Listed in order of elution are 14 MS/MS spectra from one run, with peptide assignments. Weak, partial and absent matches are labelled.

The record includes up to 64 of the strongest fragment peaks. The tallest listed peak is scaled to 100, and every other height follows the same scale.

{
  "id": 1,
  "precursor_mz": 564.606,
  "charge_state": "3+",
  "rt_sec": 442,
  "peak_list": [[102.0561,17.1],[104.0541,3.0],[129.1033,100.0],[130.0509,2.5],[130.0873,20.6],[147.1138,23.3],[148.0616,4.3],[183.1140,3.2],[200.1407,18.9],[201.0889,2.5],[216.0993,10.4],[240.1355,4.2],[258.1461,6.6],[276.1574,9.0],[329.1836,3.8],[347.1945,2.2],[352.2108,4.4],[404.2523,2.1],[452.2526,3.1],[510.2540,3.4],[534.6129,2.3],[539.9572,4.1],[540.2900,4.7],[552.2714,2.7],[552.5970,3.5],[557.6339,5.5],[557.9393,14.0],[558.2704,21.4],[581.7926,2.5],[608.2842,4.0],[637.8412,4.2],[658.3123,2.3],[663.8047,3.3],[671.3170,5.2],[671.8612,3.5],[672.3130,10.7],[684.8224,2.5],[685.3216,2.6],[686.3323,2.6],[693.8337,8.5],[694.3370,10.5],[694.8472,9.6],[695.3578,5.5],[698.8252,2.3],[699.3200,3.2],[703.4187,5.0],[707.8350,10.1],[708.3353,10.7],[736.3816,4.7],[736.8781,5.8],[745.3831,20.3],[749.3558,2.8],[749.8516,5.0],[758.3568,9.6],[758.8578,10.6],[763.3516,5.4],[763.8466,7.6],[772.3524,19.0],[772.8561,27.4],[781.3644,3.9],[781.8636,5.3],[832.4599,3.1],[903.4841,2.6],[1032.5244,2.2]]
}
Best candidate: QREQEMQREQAEK via the M+2 peak - 99%
Explained peaks: [(147.1138, "y_1+ +K"), (276.1574, "y_2+ +E"), (347.1945, "y_3+ +A"), (510.2540, "y_8++"), (671.3170, "b_5+"), (608.2842, "b_9++"), (672.3130, "b_10++ +Q"), (707.8350, "b_11++ +A"), (772.3524, "b_12++ +E"), (129.1033, "y_1-H2O+"), (130.0873, "y_1-NH3+"), (258.1461, "y_2-H2O+"), (329.1836, "y_3-H2O+"), (663.8047, "b_10-NH3++"), (698.8252, "b_11-H2O++"), (699.3200, "b_11-NH3++"), (763.3516, "b_12-H2O++"), (763.8466, "b_12-NH3++"), (557.9393, "prec-H2O+++"), (558.2704, "prec-NH3+++"), (102.0561, "imm E"), (104.0541, "imm M"), (708.3353, "b_11++ M+1"), (772.8561, "b_12++ M+1")]

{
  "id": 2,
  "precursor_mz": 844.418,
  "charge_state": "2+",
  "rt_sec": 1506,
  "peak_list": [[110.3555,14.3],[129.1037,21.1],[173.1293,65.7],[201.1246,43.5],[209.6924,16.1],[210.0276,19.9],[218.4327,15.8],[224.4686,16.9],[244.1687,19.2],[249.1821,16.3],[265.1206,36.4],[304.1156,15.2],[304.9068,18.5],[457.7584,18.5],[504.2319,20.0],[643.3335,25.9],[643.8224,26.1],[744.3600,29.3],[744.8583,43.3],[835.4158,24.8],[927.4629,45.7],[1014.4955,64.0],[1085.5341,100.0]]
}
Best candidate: TVSDTVASGGGPDRSGPK - 90%
Explained peaks: [(244.1687, "y_2+ +PK"), (927.4629, "y_10+"), (1014.4955, "y_11+ +S"), (1085.5341, "y_12+ +A"), (643.3335, "y_14++ +TV"), (744.3600, "y_16++ +SD"), (201.1246, "b_2+ +TV"), (504.2319, "b_5+ +SDT"), (129.1037, "y_1-H2O+"), (173.1293, "a_2+"), (835.4158, "prec-H2O++"), (304.1156, "int. SDT"), (744.8583, "y_16++ M+1")]

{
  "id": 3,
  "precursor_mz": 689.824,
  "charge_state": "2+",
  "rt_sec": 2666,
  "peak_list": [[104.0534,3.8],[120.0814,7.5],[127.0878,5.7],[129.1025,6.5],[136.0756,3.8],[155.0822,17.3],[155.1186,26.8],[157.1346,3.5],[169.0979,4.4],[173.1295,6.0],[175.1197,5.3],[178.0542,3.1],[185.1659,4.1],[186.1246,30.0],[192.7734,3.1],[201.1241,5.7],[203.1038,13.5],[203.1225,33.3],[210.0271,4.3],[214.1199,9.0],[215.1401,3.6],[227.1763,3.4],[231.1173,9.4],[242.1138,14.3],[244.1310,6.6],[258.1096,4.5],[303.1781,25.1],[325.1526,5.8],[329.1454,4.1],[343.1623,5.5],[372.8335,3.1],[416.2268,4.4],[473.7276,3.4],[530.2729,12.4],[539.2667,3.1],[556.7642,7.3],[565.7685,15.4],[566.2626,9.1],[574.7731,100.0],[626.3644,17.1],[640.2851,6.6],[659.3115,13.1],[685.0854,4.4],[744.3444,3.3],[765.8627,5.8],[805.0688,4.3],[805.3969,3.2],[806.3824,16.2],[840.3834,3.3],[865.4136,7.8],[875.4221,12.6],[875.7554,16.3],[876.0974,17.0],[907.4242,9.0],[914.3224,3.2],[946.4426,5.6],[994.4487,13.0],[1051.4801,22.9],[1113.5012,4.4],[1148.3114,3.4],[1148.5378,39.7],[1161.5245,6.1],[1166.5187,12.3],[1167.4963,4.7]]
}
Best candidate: VMPGSTFENGRPS - 99%
Explained peaks: [(203.1038, "y_2+ +PS"), (416.2268, "y_4+ +GR"), (530.2729, "y_5+ +N"), (659.3115, "y_6+ +E"), (806.3824, "y_7+ +F"), (907.4242, "y_8+ +T"), (994.4487, "y_9+ +S"), (1051.4801, "y_10+ +G"), (1148.5378, "y_11+ +P"), (574.7731, "y_11++"), (640.2851, "y_12++ +M"), (231.1173, "b_2+ +VM"), (565.7685, "y_11-H2O++"), (566.2626, "y_11-NH3++"), (203.1225, "a_2+"), (127.0878, "int. PG-CO"), (155.0822, "int. PG"), (242.1138, "int. PGS"), (343.1623, "int. PGST"), (104.0534, "imm M"), (120.0814, "imm F")]

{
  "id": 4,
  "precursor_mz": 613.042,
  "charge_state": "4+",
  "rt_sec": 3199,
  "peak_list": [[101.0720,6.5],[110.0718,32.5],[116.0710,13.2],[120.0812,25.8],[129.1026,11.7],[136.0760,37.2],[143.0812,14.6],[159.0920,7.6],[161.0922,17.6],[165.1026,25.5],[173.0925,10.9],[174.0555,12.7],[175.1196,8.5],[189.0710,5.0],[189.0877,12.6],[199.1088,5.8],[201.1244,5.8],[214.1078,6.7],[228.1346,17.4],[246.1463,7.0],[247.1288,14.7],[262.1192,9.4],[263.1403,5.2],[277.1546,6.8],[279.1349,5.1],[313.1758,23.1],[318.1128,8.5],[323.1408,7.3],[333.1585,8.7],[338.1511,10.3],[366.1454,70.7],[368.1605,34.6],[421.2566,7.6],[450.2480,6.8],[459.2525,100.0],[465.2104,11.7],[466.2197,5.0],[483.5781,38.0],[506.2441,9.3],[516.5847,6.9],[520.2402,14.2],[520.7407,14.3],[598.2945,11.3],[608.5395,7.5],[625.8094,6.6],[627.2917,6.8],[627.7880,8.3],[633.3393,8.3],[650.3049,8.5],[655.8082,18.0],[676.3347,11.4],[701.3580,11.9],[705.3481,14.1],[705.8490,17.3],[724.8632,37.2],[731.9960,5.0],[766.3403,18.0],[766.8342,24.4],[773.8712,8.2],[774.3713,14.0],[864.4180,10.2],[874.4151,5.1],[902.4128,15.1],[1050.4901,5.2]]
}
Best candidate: WRDGTTGQHVDYDQRPDVFR via the M+1 peak - 90%
Explained peaks: [(175.1196, "y_1+ +R"), (421.2566, "y_3+ +VF"), (633.3393, "y_5+ +PD"), (459.2525, "y_7++ +QR"), (598.2945, "y_9++ +YD"), (655.8082, "y_10++ +D"), (705.3481, "y_11++ +V"), (773.8712, "y_12++ +H"), (902.4128, "b_8+"), (520.2402, "b_9++ +H"), (627.2917, "b_11++ +VD"), (766.3403, "b_13++ +YD"), (450.2480, "y_7-H2O++"), (874.4151, "a_8+"), (608.5395, "prec-NH3++++"), (101.0720, "imm Q"), (110.0718, "imm H"), (120.0812, "imm F"), (136.0760, "imm Y"), (159.0920, "imm W"), (520.7407, "b_9++ M+1"), (627.7880, "b_11++ M+1"), (705.8490, "y_11++ M+1"), (774.3713, "y_12++ M+1")]

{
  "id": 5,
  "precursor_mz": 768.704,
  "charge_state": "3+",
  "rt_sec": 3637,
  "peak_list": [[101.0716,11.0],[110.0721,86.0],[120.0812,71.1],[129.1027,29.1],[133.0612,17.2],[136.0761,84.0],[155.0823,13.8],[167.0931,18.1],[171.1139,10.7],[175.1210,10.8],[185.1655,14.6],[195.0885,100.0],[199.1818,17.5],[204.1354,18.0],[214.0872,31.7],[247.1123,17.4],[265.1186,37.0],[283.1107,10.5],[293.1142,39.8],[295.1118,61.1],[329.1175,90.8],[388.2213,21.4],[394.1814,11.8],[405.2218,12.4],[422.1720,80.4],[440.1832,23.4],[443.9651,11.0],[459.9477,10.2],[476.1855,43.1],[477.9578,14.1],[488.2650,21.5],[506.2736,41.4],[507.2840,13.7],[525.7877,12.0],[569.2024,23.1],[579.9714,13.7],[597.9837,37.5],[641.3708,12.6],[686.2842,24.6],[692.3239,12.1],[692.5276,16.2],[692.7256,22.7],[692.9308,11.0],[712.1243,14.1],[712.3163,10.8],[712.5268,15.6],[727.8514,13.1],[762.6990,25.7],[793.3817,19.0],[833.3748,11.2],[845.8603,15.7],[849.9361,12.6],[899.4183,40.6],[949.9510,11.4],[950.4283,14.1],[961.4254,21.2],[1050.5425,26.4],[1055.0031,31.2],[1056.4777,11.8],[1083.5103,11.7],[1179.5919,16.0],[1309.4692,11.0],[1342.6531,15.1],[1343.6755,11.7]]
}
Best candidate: HGPLTPDDQYETELRYPSGK via the M+1 peak - 99%
Explained peaks: [(204.1354, "y_2+ +GK"), (388.2213, "y_4+ +PS"), (1050.5425, "y_9+"), (525.7877, "y_9++"), (1179.5919, "y_10+ +E"), (1342.6531, "y_11+ +Y"), (793.3817, "y_13++ +DQ"), (899.4183, "y_15++ +PD"), (949.9510, "y_16++ +T"), (1055.0031, "y_18++ +PL"), (1083.5103, "y_19++ +G"), (195.0885, "b_2+ +HG"), (405.2218, "b_4+ +PL"), (506.2736, "b_5+ +T"), (833.3748, "b_8+ +PDD"), (961.4254, "b_9+ +Q"), (129.1027, "y_1-H2O+"), (488.2650, "b_5-H2O+"), (167.0931, "a_2+"), (762.6990, "prec-NH3+++"), (101.0716, "imm Q"), (110.0721, "imm H"), (136.0761, "imm Y")]

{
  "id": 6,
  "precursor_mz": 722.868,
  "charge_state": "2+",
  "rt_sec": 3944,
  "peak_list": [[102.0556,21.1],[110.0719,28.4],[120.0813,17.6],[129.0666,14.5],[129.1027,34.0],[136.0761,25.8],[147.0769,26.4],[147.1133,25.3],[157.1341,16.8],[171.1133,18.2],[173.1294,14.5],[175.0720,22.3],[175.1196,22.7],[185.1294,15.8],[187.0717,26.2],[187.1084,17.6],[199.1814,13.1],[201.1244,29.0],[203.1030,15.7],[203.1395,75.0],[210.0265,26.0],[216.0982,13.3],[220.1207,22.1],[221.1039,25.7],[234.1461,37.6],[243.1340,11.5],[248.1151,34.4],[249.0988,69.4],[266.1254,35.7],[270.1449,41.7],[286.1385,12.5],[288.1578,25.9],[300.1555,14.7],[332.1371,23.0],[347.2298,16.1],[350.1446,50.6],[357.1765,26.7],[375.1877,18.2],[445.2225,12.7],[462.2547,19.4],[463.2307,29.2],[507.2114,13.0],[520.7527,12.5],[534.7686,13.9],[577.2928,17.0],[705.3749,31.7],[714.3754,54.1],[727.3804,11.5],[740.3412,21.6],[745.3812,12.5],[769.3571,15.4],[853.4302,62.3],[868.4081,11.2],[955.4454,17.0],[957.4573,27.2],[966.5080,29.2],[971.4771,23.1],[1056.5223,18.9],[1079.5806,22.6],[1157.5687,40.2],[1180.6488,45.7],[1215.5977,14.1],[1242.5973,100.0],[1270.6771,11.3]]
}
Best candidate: SSLSVDRPDVGELA - 99%
Explained peaks: [(203.1395, "y_2+ +LA"), (971.4771, "y_9+"), (1157.5687, "y_11+ +SV"), (1270.6771, "y_12+ +L"), (175.0720, "b_2+ +SS"), (288.1578, "b_3+ +L"), (375.1877, "b_4+ +S"), (745.3812, "b_7+ +VDR"), (957.4573, "b_9+ +PD"), (1056.5223, "b_10+ +V"), (1242.5973, "b_12+ +GE"), (185.1294, "y_2-H2O+"), (270.1449, "b_3-H2O+"), (357.1765, "b_4-H2O+"), (727.3804, "b_7-H2O+"), (147.0769, "a_2+"), (286.1385, "int. VGE"), (300.1555, "int. GEL"), (102.0556, "imm E")]

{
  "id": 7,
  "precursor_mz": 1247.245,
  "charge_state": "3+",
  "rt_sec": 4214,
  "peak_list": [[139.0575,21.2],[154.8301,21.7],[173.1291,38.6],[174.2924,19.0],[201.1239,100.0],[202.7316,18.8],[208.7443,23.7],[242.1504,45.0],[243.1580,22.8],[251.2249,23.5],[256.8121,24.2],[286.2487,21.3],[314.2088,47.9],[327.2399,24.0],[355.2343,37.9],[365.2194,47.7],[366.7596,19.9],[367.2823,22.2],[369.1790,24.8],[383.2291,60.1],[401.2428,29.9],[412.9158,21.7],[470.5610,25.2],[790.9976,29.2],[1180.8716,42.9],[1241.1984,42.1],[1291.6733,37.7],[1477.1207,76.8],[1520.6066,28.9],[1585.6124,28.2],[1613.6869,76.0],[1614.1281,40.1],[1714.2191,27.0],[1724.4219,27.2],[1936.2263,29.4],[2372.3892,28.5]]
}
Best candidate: SLISLGESPVC(+57.02)TESSHVSKSDEAESVNSSGIEDSSK via the M+1 peak - 45%; SLISLGESPVC(+57.02)TESSHVSKSDEAESVN(+0.98)SSGIEDSSK - 10%
A deamidated peptide is hard to tell from a heavier isotope of the unmodified one.
Explained peaks, assuming the first: [(201.1239, "b_2+ +SL"), (314.2088, "b_3+ +I"), (401.2428, "b_4+ +S"), (383.2291, "b_4-H2O+"), (173.1291, "a_2+")]

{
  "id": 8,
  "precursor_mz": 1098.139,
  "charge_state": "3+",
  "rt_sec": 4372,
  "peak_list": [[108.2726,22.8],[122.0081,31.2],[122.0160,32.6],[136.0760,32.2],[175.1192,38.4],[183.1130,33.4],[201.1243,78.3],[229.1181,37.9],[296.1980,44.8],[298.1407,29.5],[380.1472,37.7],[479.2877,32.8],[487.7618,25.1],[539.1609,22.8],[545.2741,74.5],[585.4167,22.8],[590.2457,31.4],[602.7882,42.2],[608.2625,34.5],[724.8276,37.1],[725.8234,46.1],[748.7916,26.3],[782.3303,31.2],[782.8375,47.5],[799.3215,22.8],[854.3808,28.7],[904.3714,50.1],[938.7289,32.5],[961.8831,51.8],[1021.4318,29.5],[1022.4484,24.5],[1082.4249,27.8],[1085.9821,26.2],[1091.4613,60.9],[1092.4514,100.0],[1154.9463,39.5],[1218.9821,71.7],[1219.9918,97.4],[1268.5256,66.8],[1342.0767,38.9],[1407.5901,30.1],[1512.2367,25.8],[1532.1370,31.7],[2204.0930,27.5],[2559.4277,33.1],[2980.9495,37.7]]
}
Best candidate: EVSYEFVKEQEDEDDEDDDREWISQR via the M+2 peak - 99%
Explained peaks: [(175.1192, "y_1+ +R"), (487.7618, "y_7++"), (545.2741, "y_8++ +D"), (602.7882, "y_9++ +D"), (724.8276, "y_11++ +ED"), (782.3303, "y_12++ +D"), (904.3714, "y_14++ +ED"), (961.8831, "y_15++ +D"), (1154.9463, "y_18++ +EQE"), (1218.9821, "y_19++ +K"), (1268.5256, "y_20++ +V"), (1342.0767, "y_21++ +F"), (1021.4318, "y_24+++ +SYE"), (229.1181, "b_2+ +EV"), (608.2625, "b_5+ +SYE"), (854.3808, "b_7+ +FV"), (298.1407, "b_3-H2O+"), (590.2457, "b_5-H2O+"), (201.1243, "a_2+"), (1091.4613, "prec-H2O+++"), (380.1472, "int. SYE"), (136.0760, "imm Y"), (782.8375, "y_12++ M+1")]

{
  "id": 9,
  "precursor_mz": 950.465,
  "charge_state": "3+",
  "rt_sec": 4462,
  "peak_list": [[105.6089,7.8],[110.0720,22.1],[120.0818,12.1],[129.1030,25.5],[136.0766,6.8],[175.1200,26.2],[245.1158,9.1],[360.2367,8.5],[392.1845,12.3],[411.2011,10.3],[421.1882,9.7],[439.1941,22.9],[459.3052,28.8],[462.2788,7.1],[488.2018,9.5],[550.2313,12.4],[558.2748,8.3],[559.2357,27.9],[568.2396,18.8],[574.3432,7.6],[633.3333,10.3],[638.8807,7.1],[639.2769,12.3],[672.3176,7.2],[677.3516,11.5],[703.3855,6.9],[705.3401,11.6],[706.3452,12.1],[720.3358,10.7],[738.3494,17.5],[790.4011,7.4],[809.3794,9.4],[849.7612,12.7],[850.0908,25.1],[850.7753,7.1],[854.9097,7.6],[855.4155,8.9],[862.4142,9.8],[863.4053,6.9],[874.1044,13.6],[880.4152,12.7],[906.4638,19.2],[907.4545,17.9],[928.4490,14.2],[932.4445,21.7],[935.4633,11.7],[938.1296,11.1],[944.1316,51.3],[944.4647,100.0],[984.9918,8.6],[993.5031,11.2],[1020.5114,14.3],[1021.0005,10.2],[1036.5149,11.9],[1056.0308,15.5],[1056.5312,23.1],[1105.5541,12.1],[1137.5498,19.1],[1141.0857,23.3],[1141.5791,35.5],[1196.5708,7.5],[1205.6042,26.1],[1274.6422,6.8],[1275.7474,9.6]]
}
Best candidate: ETAHEAVAAIFGQEEKTTTMEDVGKR via the M+1 peak - 99%
Explained peaks: [(175.1200, "y_1+ +R"), (360.2367, "y_3+ +GK"), (459.3052, "y_4+ +V"), (703.3855, "y_6+ +ED"), (935.4633, "y_8+ +TM"), (1036.5149, "y_9+ +T"), (1137.5498, "y_10+ +T"), (633.3333, "y_11++ +K"), (854.9097, "y_15++"), (928.4490, "y_16++ +F"), (984.9918, "y_17++ +I"), (1020.5114, "y_18++ +A"), (1056.0308, "y_19++ +A"), (1105.5541, "y_20++ +V"), (1141.0857, "y_21++ +A"), (1205.6042, "y_22++ +E"), (849.7612, "y_23+++ +H"), (439.1941, "b_4+"), (568.2396, "b_5+ +E"), (639.2769, "b_6+ +A"), (738.3494, "b_7+ +V"), (809.3794, "b_8+ +A"), (880.4152, "b_9+ +A"), (993.5031, "b_10+ +I"), (421.1882, "b_4-H2O+"), (550.2313, "b_5-H2O+"), (720.3358, "b_7-H2O+"), (862.4142, "b_9-H2O+"), (411.2011, "a_4+"), (944.1316, "prec-H2O+++"), (944.4647, "prec-NH3+++"), (110.0720, "imm H"), (120.0818, "imm F"), (850.0908, "y_23+++ M+1"), (855.4155, "y_15++ M+1"), (1056.5312, "y_19++ M+1"), (1141.5791, "y_21++ M+1")]

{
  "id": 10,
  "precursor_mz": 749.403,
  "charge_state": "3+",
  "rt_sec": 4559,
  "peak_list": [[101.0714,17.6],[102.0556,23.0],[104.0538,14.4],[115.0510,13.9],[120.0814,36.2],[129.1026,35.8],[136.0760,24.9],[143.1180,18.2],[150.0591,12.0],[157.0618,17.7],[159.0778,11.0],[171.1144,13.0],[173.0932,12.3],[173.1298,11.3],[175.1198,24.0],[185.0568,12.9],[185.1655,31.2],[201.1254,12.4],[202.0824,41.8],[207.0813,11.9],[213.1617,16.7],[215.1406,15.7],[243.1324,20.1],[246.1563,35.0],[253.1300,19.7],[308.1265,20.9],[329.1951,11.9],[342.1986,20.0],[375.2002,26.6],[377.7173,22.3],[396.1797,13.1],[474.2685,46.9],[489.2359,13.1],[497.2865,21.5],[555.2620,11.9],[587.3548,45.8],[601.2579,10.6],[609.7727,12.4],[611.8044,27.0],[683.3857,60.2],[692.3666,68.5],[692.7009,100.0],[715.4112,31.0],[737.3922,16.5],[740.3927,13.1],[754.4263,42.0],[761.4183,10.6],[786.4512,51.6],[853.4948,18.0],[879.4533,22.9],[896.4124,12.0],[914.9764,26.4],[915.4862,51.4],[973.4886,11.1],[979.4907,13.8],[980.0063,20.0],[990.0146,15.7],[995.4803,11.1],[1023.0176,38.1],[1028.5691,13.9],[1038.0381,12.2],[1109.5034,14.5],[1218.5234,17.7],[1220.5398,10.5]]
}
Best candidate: GLPPGEEVEASVNLVAPEKPGR via the M+1 peak - 85%
Explained peaks: [(175.1198, "y_1+ +R"), (329.1951, "y_3+ +PG"), (683.3857, "y_6+ +PEK"), (342.1986, "y_6++"), (754.4263, "y_7+ +A"), (377.7173, "y_7++"), (853.4948, "y_8+ +V"), (1038.0381, "y_20++"), (692.3666, "y_20+++"), (171.1144, "b_2+ +GL"), (979.4907, "b_10+"), (737.3922, "y_7-NH3+"), (143.1180, "a_2+"), (102.0556, "imm E"), (692.7009, "y_20+++ M+1")]

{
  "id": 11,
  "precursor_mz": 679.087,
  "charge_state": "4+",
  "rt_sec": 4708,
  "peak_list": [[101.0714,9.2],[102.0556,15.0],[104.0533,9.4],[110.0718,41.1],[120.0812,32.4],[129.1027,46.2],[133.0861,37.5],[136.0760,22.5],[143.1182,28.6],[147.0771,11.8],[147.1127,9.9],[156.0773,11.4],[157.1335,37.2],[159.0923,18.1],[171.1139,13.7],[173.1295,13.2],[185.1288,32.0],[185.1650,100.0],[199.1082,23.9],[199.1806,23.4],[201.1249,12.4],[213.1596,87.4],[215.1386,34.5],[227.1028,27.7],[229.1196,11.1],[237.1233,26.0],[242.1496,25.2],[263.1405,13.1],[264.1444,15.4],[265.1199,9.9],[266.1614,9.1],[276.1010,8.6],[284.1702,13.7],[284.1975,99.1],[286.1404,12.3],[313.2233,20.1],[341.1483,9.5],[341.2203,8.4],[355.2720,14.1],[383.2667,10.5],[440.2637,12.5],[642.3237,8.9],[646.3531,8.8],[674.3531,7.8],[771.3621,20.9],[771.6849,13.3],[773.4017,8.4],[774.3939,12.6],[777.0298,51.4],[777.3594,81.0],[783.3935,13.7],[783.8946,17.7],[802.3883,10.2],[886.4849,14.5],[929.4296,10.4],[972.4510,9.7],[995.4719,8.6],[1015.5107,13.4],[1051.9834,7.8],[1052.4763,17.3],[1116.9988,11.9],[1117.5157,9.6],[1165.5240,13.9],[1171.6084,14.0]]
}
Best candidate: VIAVPENEQQFVHGSFTWSDGVHK via the M+2 peak - 35%; VIAVPEN(+0.98)EQQFVHGSFTWSDGVHK via the M+1 peak - 30%; VIAVPENEQ(+0.98)QFVHGSFTWSDGVHK via the M+1 peak - 10%; VIAVPENEQQ(+0.98)FVHGSFTWSDGVHK via the M+1 peak - 10%
A deamidated peptide is hard to tell from a heavier isotope of the unmodified one.
Explained peaks, assuming the first: [(147.1127, "y_1+ +K"), (284.1702, "y_2+ +H"), (440.2637, "y_4+ +GV"), (642.3237, "y_6+ +SD"), (802.3883, "y_14++"), (1051.9834, "y_18++"), (777.0298, "y_20+++ +PE"), (213.1596, "b_2+ +VI"), (284.1975, "b_3+ +A"), (383.2667, "b_4+ +V"), (129.1027, "y_1-H2O+"), (266.1614, "y_2-H2O+"), (185.1650, "a_2+"), (355.2720, "a_4+"), (341.1483, "int. PEN"), (101.0714, "imm Q"), (102.0556, "imm E"), (110.0718, "imm H"), (120.0812, "imm F"), (159.0923, "imm W"), (777.3594, "y_20+++ M+1"), (1052.4763, "y_18++ M+1")]

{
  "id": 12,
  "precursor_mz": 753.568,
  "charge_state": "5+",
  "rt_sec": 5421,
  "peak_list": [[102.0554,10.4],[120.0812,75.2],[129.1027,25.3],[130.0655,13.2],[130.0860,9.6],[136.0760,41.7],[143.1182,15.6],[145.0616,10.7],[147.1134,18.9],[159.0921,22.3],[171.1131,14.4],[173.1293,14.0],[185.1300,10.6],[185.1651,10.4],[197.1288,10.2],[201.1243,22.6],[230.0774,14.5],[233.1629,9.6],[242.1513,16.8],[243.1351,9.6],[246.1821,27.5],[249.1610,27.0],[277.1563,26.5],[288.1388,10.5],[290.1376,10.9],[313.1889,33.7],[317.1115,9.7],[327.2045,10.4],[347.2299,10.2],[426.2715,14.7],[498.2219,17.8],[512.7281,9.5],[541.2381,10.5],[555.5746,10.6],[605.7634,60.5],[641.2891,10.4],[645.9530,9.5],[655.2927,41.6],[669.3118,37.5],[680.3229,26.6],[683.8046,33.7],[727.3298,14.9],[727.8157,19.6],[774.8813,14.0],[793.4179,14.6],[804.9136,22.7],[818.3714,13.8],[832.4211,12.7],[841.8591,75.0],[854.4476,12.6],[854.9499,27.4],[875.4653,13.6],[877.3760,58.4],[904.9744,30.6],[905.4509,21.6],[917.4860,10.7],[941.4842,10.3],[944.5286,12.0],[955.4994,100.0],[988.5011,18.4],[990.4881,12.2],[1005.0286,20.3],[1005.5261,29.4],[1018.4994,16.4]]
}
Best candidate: M(+15.99)RDLHPEEGEVGSGGDAVTTVSDWYIENIVKDVK via the M+2 peak - 90%
Explained peaks: [(147.1134, "y_1+ +K"), (246.1821, "y_2+ +V"), (944.5286, "y_8+"), (804.9136, "y_13++"), (854.4476, "y_14++ +V"), (904.9744, "y_15++ +T"), (955.4994, "y_16++ +T"), (1005.0286, "y_17++ +V"), (669.3118, "b_5+"), (512.7281, "b_8++ +PEE"), (541.2381, "b_9++ +G"), (605.7634, "b_10++ +E"), (655.2927, "b_11++ +V"), (683.8046, "b_12++ +G"), (727.3298, "b_13++ +S"), (841.8591, "b_16++ +GGD"), (877.3760, "b_17++ +A"), (129.1027, "y_1-H2O+"), (130.0860, "y_1-NH3+"), (143.1182, "int. AV-CO"), (145.0616, "int. GS"), (171.1131, "int. AV"), (173.1293, "int. VT-CO"), (201.1243, "int. VT"), (230.0774, "int. GGD"), (243.1351, "int. IE"), (249.1610, "int. YI-CO"), (277.1563, "int. YI"), (327.2045, "int. NIV"), (102.0554, "imm E"), (136.0760, "imm Y"), (159.0921, "imm W"), (854.9499, "y_14++ M+1"), (1005.5261, "y_17++ M+1")]

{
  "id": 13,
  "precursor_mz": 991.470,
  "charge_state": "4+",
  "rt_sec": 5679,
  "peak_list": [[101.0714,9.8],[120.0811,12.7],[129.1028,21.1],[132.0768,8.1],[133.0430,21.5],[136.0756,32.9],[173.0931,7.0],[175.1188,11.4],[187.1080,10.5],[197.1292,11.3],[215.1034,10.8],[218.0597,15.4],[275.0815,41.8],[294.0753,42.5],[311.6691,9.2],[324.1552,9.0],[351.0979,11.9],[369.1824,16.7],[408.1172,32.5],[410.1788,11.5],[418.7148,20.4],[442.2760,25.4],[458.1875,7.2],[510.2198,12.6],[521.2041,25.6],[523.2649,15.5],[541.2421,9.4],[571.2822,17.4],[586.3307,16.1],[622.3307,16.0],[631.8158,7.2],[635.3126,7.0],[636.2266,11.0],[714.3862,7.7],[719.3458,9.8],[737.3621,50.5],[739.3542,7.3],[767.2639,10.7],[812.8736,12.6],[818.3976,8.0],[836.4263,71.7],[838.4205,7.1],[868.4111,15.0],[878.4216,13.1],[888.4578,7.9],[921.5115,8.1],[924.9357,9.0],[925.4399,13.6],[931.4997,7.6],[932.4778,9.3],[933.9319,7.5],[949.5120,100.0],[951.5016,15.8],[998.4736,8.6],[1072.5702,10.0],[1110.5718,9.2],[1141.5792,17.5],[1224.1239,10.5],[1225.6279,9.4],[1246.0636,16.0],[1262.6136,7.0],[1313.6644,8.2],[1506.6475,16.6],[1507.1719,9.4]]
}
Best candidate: unknown

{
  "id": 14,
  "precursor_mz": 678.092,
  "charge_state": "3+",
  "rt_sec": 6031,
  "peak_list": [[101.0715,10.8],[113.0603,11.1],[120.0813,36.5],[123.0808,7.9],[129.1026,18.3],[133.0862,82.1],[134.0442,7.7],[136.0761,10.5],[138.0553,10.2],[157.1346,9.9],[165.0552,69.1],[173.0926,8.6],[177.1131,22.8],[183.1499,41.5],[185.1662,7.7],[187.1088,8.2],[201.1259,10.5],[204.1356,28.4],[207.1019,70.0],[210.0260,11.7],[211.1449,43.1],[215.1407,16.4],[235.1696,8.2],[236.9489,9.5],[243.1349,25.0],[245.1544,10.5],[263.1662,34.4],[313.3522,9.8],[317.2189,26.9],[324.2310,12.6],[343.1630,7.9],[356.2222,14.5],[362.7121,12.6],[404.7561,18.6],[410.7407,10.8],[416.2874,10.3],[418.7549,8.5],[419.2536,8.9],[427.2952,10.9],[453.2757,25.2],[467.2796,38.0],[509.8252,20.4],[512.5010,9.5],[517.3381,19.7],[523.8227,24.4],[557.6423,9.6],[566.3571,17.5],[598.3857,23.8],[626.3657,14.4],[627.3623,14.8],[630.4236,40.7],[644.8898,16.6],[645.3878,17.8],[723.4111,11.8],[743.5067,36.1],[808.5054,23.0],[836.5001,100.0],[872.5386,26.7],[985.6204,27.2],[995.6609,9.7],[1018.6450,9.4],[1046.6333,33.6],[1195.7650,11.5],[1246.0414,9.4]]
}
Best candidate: LQDRLPLPLLELITVIGK via the M+1 peak - 99%
Explained peaks: [(204.1356, "y_2+ +GK"), (317.2189, "y_3+ +I"), (416.2874, "y_4+ +V"), (517.3381, "y_5+ +T"), (630.4236, "y_6+ +I"), (743.5067, "y_7+ +L"), (872.5386, "y_8+ +E"), (985.6204, "y_9+ +L"), (1195.7650, "y_11+ +PL"), (598.3857, "y_11++"), (626.3657, "b_5+"), (723.4111, "b_6+ +P"), (836.5001, "b_7+ +L"), (418.7549, "b_7++"), (467.2796, "b_8++ +P"), (1046.6333, "b_9+ +L"), (523.8227, "b_9++"), (644.8898, "b_11++ +LE"), (808.5054, "b_14++ +LIT"), (129.1026, "y_1-H2O+"), (187.1088, "y_2-NH3+"), (1018.6450, "a_9+"), (324.2310, "int. LPL"), (427.2952, "int. LITV"), (566.3571, "int. PLLEL"), (101.0715, "imm Q"), (419.2536, "b_7++ M+1"), (645.3878, "b_11++ M+1")]

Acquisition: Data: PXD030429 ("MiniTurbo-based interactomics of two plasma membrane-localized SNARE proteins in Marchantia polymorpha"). Sample origin: Marchantia polymorpha. Enzyme used for proteolysis: trypsin. The mass spectrometer used was Q Exactive, with HCD as the fragmentation method.